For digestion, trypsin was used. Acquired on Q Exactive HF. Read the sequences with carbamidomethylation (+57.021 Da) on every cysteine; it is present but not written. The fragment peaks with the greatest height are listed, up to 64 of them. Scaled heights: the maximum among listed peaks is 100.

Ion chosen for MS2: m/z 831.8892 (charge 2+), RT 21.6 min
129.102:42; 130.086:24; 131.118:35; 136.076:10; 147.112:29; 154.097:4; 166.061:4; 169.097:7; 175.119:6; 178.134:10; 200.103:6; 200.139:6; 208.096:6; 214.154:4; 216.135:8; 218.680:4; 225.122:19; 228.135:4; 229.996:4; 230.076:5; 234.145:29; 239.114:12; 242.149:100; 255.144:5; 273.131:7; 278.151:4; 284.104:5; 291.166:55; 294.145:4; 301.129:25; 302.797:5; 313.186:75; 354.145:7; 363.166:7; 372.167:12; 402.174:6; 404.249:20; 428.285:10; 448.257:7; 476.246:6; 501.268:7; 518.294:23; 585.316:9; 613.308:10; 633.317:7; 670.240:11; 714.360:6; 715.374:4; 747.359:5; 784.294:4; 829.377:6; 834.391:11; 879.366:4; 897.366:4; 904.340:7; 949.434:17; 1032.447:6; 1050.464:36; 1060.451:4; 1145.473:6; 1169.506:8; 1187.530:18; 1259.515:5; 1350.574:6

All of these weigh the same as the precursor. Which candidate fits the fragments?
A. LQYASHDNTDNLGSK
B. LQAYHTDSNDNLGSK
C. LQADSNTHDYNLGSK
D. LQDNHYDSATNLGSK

Answer: B
Matches (b and y ions) = 11 for A, 20 for B, 10 for C and 8 for D.

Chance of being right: 99%
Matched peaks: 129.102 (y1-H2O), 130.086 (y1-NH3), 136.076 (Imm-Y), 147.112 (y1), 200.103 (int QA), 200.139 (int NL-CO), 214.154 (a2), 216.135 (y2-H2O), 225.122 (b2-NH3), 228.135 (int NL), 230.076 (int ND), 234.145 (y2), 239.114 (int HT), 242.149 (b2), 273.131 (int YH-CO), 291.166 (y3), 301.129 (int YH), 313.186 (b3), 363.166 (int QAY), 372.167 (int AYH), 402.174 (int YHT), 404.249 (y4), 448.257 (a4), 476.246 (b4), 501.268 (y5-NH3), 518.294 (y5), 585.316 (a5), 613.308 (b5), 633.317 (y6), 714.360 (b6), 747.359 (y7), 829.377 (b7), 834.391 (y8), 949.434 (y9), 1032.447 (y10-H2O), 1050.464 (y10), 1145.473 (b10), 1169.506 (y11-H2O), 1187.530 (y11), 1259.515 (b11), 1350.574 (y12)